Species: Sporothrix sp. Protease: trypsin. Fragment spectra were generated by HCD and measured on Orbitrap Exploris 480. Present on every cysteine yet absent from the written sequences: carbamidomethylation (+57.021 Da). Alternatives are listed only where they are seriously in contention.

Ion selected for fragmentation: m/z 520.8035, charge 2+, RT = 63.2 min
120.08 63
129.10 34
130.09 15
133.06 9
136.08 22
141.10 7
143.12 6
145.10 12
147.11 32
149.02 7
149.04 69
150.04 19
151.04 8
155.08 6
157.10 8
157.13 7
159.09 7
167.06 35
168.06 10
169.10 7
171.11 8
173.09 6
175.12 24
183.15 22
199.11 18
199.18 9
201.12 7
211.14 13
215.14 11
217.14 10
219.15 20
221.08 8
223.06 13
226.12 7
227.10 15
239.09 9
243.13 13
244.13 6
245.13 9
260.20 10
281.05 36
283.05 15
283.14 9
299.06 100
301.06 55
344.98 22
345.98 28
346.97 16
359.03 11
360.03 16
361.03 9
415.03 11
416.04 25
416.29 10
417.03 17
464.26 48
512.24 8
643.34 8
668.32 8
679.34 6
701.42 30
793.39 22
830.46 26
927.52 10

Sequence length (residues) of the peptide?
The peptide is 10 residues long.

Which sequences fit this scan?
LPEGIDGVLK
Confidence: near certain

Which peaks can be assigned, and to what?
  129.10 y1-H2O
  130.09 y1-NH3
  147.11 y1
  183.15 a2
  211.14 b2
  260.20 y2
  416.29 y4
  464.26 y9²⁺
  701.42 y7
  830.46 y8
  927.52 y9